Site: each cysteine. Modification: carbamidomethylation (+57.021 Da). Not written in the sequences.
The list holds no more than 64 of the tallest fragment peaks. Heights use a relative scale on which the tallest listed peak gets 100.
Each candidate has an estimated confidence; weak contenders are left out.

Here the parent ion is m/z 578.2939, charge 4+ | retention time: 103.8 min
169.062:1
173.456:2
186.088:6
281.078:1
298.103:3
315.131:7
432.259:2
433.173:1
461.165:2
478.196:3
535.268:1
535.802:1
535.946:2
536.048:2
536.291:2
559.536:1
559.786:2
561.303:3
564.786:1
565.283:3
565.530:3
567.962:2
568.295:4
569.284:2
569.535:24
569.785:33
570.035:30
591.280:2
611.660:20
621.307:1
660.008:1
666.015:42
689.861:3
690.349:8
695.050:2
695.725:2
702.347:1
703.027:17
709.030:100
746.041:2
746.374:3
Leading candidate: GQEYINNIHLTHSLEESLGR (prob. 0.99)
Modified residues: none
Chemical formula: C99H156N30O34
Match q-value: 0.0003
Protein's organism: Mus musculus
Precursor neutral mass: 2309.146 Da
Ions assigned: y_18+++ 709.030; y_17+++ 666.015; y_16+++ 611.660; y_6 690.349; b_3 315.131; b_2 186.088; b_3-NH3 298.103; y_12++ 689.861; b_4 478.196; y_5 561.303; b_4-NH3 461.165; y_4 432.259; b_5 591.280; y_10++ 564.786; b_12-NH3++ 702.347; b_2-NH3 169.062

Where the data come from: Sample: Mus musculus. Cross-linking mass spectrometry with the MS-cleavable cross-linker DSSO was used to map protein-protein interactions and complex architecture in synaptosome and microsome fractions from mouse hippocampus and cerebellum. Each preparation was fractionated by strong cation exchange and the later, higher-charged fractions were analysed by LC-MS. Sample conditions: run type: fraction series; strain: C57BL/6; material: cerebellum; extract: synaptosome fraction; treatment: DSSO cross-linking; fraction: SCX fraction 19. Digest: trypsin. Setup: LTQ Orbitrap Elite, CID.